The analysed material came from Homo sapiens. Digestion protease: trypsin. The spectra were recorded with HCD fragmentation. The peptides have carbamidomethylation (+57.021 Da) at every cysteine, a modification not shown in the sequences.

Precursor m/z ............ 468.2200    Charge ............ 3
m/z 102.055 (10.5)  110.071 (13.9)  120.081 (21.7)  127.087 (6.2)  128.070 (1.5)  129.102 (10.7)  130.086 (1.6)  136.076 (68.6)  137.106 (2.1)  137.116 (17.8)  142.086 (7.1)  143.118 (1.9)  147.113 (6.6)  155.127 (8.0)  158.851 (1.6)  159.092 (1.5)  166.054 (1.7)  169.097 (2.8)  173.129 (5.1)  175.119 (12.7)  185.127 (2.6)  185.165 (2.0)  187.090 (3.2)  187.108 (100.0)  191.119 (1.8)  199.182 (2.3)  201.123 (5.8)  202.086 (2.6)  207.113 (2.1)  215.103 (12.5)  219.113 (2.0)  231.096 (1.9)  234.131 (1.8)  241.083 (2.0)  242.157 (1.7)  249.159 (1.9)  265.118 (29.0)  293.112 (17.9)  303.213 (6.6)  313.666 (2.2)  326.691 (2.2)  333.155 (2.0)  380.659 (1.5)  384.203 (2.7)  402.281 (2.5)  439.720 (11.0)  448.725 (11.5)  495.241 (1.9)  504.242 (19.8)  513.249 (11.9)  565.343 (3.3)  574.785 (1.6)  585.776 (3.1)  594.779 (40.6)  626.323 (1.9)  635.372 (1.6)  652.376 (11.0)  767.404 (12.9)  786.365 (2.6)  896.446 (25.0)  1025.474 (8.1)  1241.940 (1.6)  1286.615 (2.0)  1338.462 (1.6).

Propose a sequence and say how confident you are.
DVYEEDSYVKR (prob. 0.99)

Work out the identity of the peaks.
  187.108 a2
  136.076 immonium Y
  594.779 y9^2
  265.118 int. YE-CO
  896.446 y7
  504.242 y8-H2O^2
  293.112 int. YE
  767.404 y6
  175.119 y1
  215.103 b2
  513.249 y8^2
  448.725 y7^2
  439.720 y7-H2O^2
  652.376 y5
  102.055 immonium E
  303.213 y2
  565.343 y4
  585.776 y9-H2O^2
  384.203 y6^2
  402.281 y3
  326.691 y5^2

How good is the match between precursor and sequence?
That is an error of -2.2 ppm, since the calculated m/z is 468.2210.

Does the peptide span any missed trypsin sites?
Yes: after K10 (1 in all).

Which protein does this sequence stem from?
Proto-oncogene tyrosine-protein kinase receptor Ret (RET, P07949), residues 898 to 908.